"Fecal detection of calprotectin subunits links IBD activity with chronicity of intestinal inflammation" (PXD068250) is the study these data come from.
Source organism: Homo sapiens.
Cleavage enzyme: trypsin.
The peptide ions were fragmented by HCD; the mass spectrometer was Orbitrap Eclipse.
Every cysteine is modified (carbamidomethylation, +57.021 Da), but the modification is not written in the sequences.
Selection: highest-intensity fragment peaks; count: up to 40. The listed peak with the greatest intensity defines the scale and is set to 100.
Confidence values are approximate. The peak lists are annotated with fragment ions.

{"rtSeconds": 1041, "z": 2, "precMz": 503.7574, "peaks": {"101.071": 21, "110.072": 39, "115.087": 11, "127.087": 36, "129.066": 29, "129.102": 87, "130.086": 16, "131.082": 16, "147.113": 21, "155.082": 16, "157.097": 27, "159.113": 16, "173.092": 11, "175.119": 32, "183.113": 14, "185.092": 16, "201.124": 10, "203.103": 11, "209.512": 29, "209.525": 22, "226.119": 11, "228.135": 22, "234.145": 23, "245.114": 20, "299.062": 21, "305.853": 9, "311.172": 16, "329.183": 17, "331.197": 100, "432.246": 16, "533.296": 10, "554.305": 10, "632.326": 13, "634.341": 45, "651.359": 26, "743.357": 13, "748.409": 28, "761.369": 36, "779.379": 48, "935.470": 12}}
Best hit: unassigned
Neutral mass: 1005.500 Da